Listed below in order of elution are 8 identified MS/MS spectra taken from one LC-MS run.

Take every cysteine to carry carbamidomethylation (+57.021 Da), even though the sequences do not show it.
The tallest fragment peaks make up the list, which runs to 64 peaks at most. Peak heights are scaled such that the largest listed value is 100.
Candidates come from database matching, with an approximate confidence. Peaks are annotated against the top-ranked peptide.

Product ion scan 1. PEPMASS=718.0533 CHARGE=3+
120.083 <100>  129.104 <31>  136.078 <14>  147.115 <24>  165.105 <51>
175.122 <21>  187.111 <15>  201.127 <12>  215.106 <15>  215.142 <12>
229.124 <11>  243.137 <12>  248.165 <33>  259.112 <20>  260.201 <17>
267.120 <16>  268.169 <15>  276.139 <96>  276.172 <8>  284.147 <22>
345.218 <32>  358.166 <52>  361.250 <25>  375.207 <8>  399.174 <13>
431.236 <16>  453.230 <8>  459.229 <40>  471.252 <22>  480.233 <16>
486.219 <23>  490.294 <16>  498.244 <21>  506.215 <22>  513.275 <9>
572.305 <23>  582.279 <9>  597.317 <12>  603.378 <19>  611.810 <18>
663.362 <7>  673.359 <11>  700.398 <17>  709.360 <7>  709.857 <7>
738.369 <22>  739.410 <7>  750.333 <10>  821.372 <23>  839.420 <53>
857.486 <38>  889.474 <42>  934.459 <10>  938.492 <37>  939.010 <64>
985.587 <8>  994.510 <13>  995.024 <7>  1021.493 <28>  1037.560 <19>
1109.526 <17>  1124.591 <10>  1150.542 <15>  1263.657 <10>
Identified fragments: 120.083 is F immonium, 129.104 is y(1)-18, 147.115 is y(1), 248.165 is y(2), 259.112 is b(2)-17, 276.139 is b(2), 345.218 is y(3), 375.207 is b(3), 513.275 is internal PGETK, 857.486 is y(8), 889.474 is y(16)^2+, 939.010 is y(17)^2+, 985.587 is y(9), 994.510 is b(18)-18^2+, 1150.542 is b(10)-17
Best match: FQVGNELTMFKPGETKPTK
Posterior probability: 0.90
Runners-up: -

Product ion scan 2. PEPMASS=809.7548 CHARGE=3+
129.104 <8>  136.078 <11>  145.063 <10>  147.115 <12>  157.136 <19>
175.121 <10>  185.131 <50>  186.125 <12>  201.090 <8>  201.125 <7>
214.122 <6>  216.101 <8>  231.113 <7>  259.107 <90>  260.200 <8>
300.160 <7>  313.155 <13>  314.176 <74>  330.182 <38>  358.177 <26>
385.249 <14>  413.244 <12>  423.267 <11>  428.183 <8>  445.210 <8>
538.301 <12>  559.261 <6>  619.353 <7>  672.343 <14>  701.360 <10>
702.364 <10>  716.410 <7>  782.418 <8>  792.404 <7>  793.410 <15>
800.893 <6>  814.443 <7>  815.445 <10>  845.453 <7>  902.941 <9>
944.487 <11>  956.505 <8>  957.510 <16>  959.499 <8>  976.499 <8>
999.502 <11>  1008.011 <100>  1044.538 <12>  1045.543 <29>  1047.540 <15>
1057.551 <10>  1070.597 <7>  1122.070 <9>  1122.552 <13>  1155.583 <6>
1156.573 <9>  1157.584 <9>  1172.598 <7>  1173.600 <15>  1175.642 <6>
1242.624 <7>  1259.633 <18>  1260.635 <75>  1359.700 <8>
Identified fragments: 157.136 is a(2), 175.121 is y(1), 185.131 is b(2), 216.101 is internal SAG, 300.160 is internal AEV, 314.176 is b(3), 385.249 is a(4), 413.244 is b(4), 716.410 is y(7), 845.453 is y(8), 902.941 is y(16)^2+, 976.499 is y(9), 999.502 is y(18)-17^2+, 1008.011 is y(18)^2+, 1047.540 is y(10), 1057.551 is y(19)^2+, 1122.070 is y(20)^2+, 1157.584 is y(21)^2+, 1175.642 is y(11)
Best match: IAEVPLNEEEQKAMENSAGVLR
Posterior probability: 0.99
Runners-up: -
Probable co-eluting peptide: SGNVSQTELYDYLK (2+), giving 145.063 is b(2), 147.115 is y(1), 259.107 is b(3), 260.200 is y(2), 358.177 is b(4), 423.267 is y(3), 445.210 is b(5), 701.360 is y(5), 814.443 is y(6), 1044.538 is y(8), 1172.598 is y(9), 1259.633 is y(10)

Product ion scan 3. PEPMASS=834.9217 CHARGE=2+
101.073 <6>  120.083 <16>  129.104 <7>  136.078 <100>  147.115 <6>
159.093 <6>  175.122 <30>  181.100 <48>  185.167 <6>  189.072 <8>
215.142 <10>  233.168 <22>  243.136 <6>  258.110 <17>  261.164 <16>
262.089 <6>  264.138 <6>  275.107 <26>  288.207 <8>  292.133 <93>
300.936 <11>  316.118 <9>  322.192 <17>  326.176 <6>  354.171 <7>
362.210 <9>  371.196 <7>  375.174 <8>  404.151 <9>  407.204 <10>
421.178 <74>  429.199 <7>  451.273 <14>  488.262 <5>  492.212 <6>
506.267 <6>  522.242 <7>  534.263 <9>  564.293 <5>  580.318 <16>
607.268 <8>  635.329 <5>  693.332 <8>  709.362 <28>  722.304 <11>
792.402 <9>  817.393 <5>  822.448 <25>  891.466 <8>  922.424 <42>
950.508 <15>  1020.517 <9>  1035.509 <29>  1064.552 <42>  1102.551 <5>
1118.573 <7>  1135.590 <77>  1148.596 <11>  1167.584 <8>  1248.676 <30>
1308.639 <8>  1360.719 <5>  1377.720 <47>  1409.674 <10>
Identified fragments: 101.073 is Q immonium, 136.078 is Y immonium, 175.122 is y(1), 215.142 is internal EI-28, 243.136 is internal EI, 258.110 is internal QE, 264.138 is a(2), 275.107 is b(2)-17, 288.207 is y(2), 292.133 is b(2), 371.196 is internal QEI, 404.151 is b(3)-17, 421.178 is b(3), 451.273 is y(3), 506.267 is a(4), 534.263 is b(4), 580.318 is y(4), 709.362 is y(5), 822.448 is y(6), 950.508 is y(7), 1064.552 is y(8), 1118.573 is y(9)-17, 1135.590 is y(9), 1248.676 is y(10), 1377.720 is y(11)
Best match: YQEIANQIEEYIR
Posterior probability: 0.90
Runners-up: -

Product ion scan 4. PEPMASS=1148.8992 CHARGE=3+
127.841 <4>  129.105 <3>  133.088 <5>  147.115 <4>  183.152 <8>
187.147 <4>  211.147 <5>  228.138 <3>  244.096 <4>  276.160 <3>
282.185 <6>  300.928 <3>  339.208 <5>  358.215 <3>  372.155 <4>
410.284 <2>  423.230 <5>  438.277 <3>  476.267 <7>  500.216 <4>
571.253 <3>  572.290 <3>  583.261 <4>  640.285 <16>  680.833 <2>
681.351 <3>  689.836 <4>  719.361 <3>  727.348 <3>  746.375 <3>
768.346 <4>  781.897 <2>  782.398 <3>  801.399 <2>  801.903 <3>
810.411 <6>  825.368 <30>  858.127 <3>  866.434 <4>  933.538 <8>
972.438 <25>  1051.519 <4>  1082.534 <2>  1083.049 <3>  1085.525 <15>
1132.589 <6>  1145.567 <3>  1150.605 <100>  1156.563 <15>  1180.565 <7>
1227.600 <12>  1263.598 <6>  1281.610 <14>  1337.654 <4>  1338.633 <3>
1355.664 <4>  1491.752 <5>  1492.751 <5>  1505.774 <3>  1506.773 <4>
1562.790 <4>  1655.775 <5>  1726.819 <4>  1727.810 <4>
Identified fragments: 129.105 is y(1)-18, 147.115 is y(1), 183.152 is internal PI-28, 187.147 is a(2), 211.147 is internal PI, 228.138 is internal AGV, 244.096 is internal DQ, 276.160 is y(2), 282.185 is internal PIA, 339.208 is internal PIAG, 372.155 is internal DQQ, 423.230 is y(3), 438.277 is internal PIAGV, 572.290 is b(5), 583.261 is y(4), 640.285 is y(5), 680.833 is b(12)-18^2+, 689.836 is b(12)^2+, 719.361 is b(6), 746.375 is b(13)^2+, 768.346 is y(6), 781.897 is b(14)^2+, 782.398 is b(14)^2+ isotope, 801.399 is b(15)-18^2+, 801.903 is b(15)-17^2+, 810.411 is b(15)^2+, 825.368 is y(7), 866.434 is b(7), 972.438 is y(8), 1051.519 is b(9), 1082.534 is y(21)^2+, 1085.525 is y(9), 1156.563 is y(10), 1180.565 is b(10), 1227.600 is y(11), 1263.598 is b(11)-18, 1281.610 is b(11), 1337.654 is y(12)-18, 1338.633 is y(12)-17, 1355.664 is y(12), 1491.752 is b(13), 1492.751 is b(13) isotope, 1562.790 is b(14), 1655.775 is y(15), 1726.819 is y(16), 1727.810 is y(16) isotope
Best match: TIGYHFFGQETPIAGVAGDQQAALFGQGCFEK
Posterior probability: 0.99
Runners-up: -

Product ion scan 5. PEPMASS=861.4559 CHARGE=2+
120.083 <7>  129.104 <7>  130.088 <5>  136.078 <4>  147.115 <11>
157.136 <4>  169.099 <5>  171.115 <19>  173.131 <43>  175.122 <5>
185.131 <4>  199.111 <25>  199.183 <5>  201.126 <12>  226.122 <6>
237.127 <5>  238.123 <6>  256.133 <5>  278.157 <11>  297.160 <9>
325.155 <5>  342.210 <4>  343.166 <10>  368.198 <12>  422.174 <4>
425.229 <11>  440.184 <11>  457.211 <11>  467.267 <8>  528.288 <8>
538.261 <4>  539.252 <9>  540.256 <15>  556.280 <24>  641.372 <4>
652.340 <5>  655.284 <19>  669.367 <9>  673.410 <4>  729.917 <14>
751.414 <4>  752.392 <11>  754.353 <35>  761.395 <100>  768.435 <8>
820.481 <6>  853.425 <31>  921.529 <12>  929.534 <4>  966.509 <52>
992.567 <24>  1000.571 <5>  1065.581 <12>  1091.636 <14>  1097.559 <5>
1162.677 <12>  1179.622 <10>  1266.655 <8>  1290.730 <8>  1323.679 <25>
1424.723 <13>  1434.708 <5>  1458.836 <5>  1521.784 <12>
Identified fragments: 120.083 is F immonium, 129.104 is y(1)-18, 130.088 is y(1)-17, 147.115 is y(1), 171.115 is internal PT-28, 173.131 is a(2), 199.111 is internal PT, 201.126 is b(2), 238.123 is internal PTG-18, 256.133 is internal PTG, 278.157 is y(2), 343.166 is internal PTGS, 425.229 is y(3), 457.211 is internal PTGSN, 540.256 is y(4), 556.280 is internal PTGSNV, 655.284 is y(5), 752.392 is y(14)-18^2+, 754.353 is y(6), 761.395 is y(14)^2+, 853.425 is y(7), 966.509 is y(8), 1065.581 is y(9), 1179.622 is y(10), 1266.655 is y(11), 1323.679 is y(12), 1424.723 is y(13), 1521.784 is y(14)
Best match: SLPTGSNVLVVDDFMK
Posterior probability: 0.99
Runners-up: -
Probable co-eluting peptide: YTPAGAAVATFTLAVNR (2+), giving 175.122 is y(1), 673.410 is y(6), 820.481 is y(7), 921.529 is y(8), 992.567 is y(9), 1091.636 is y(10), 1162.677 is y(11), 1290.730 is y(13), 1458.836 is y(15)

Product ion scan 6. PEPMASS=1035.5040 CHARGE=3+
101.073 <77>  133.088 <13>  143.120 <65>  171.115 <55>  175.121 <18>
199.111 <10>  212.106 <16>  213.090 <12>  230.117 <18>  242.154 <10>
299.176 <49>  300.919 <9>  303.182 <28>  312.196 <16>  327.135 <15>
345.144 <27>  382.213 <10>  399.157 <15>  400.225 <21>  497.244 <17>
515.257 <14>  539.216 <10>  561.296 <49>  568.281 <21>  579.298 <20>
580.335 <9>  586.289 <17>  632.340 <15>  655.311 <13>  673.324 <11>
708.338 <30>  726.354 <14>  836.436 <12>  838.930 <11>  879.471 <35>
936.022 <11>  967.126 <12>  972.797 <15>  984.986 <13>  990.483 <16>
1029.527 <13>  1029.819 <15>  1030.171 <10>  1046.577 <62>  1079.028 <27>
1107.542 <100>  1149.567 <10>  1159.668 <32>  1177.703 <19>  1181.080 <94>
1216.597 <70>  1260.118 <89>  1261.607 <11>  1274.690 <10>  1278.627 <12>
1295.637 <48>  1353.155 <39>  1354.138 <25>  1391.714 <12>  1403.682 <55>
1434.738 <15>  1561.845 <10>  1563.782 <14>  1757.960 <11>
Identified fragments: 101.073 is Q immonium, 143.120 is a(2), 171.115 is b(2), 175.121 is y(1), 212.106 is internal QT-18, 230.117 is internal QT, 242.154 is internal LQ, 299.176 is b(3), 303.182 is y(2), 327.135 is internal QTD-18, 345.144 is internal QTD, 382.213 is b(4)-18, 400.225 is b(4), 497.244 is b(5)-18, 515.257 is b(5), 568.281 is b(6)-18, 579.298 is y(4), 580.335 is y(9)^2+, 586.289 is b(6), 655.311 is b(7)-18, 673.324 is b(7), 708.338 is y(5), 726.354 is b(8)-18, 836.436 is y(6), 838.930 is y(13)^2+, 984.986 is y(15)^2+, 1029.819 is precursor-17^3+, 1046.577 is y(8), 1079.028 is y(17)^2+, 1107.542 is y(18)^2+, 1159.668 is y(9), 1181.080 is y(19)^2+, 1216.597 is y(20)^2+, 1260.118 is y(21)^2+, 1274.690 is y(10), 1295.637 is y(22)^2+, 1353.155 is y(23)^2+, 1434.738 is y(11), 1563.782 is y(12)
Best match: GLQTDASAFGSTYELECDLPLKEFEQR
Posterior probability: 0.99
Runners-up: -

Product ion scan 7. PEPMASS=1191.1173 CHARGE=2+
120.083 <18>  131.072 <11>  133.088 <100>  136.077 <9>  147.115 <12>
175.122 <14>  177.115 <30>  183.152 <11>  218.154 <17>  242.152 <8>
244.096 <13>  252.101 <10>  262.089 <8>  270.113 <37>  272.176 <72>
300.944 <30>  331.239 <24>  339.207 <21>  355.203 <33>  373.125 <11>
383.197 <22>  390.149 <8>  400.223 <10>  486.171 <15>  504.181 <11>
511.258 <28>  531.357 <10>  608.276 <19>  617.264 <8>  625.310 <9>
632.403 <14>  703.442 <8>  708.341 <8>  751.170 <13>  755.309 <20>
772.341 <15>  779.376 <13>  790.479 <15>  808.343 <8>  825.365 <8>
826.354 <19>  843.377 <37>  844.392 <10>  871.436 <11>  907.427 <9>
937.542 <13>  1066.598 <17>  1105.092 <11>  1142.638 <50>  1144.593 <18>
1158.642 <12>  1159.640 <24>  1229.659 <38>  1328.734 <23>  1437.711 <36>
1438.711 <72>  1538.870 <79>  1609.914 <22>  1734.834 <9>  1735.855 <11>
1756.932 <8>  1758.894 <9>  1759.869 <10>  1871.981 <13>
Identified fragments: 120.083 is F immonium, 136.077 is Y immonium, 147.115 is y(1), 218.154 is y(2), 242.152 is internal LQ, 252.101 is b(3)-18, 262.089 is internal NM[Oxidation], 270.113 is b(3), 331.239 is y(3), 339.207 is internal PLQ, 355.203 is a(4), 383.197 is b(4), 390.149 is internal QNM[Oxidation], 511.258 is b(5), 531.357 is y(5), 608.276 is b(6)-17, 625.310 is b(6), 632.403 is y(6), 703.442 is y(7), 708.341 is b(7)-64, 755.309 is b(7)-17, 772.341 is b(7), 779.376 is b(8)-64, 790.479 is y(8), 825.365 is b(8)-18, 826.354 is b(8)-17, 843.377 is b(8), 937.542 is y(9), 1066.598 is y(10), 1105.092 is y(20)^2+, 1229.659 is y(11), 1328.734 is y(12), 1538.870 is y(14), 1609.914 is y(15), 1756.932 is y(16)
Best match: DGPLQNM[Oxidation]APIVYEFSATSIIAK
Posterior probability: 0.90
Runners-up: -

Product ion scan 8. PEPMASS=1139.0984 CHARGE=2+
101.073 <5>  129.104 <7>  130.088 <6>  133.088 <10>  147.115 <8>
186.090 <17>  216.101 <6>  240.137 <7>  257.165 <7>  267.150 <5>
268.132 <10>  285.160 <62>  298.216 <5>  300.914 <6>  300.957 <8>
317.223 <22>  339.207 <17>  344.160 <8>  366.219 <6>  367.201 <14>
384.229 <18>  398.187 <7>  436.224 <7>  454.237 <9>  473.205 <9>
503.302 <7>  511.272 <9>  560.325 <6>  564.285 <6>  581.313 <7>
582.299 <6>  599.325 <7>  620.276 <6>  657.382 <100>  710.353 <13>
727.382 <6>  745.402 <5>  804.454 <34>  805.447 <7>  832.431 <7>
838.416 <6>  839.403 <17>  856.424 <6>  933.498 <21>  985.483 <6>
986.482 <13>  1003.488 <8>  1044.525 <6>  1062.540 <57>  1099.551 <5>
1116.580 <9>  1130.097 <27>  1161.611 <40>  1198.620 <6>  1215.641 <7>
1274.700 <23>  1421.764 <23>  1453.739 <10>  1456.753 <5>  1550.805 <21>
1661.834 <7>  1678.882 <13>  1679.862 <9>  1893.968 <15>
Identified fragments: 101.073 is a(1), 129.104 is y(1)-18, 130.088 is y(1)-17, 147.115 is y(1), 186.090 is b(2), 216.101 is internal SQ, 257.165 is a(3), 267.150 is b(3)-18, 268.132 is b(3)-17, 285.160 is b(3), 317.223 is y(3), 344.160 is internal SQQ, 366.219 is b(4)-18, 367.201 is b(4)-17, 384.229 is b(4), 398.187 is internal PGWG, 454.237 is b(5)-17, 473.205 is internal SQQE, 503.302 is y(4), 511.272 is internal PGWGI, 560.325 is y(5), 581.313 is b(6)-18, 582.299 is b(6)-17, 599.325 is b(6), 657.382 is y(6), 710.353 is b(7)-17, 727.382 is b(7), 804.454 is y(7), 838.416 is b(8)-18, 839.403 is b(8)-17, 856.424 is b(8), 933.498 is y(8), 985.483 is b(9)-18, 986.482 is b(9)-17, 1003.488 is b(9), 1044.525 is y(9)-18, 1062.540 is y(9), 1099.551 is b(10)-17, 1116.580 is b(10), 1130.097 is precursor-18^2+, 1161.611 is y(10), 1198.620 is b(11)-17, 1215.641 is b(11), 1274.700 is y(11), 1421.764 is y(12), 1550.805 is y(13), 1661.834 is y(14)-17, 1678.882 is y(14), 1893.968 is y(16)
Best match: QGVVSQQEFLVEEFPGWGIK
Posterior probability: 0.99
Runners-up: -

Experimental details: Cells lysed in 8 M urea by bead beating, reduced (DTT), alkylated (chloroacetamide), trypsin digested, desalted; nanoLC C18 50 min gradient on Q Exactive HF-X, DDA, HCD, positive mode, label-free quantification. Sample details: material: bacterial cells; medium: meat simulation medium; time: exponential growth phase. Digestion protease: trypsin. The peptide ions were fragmented by HCD; the mass spectrometer was Q Exactive HF-X.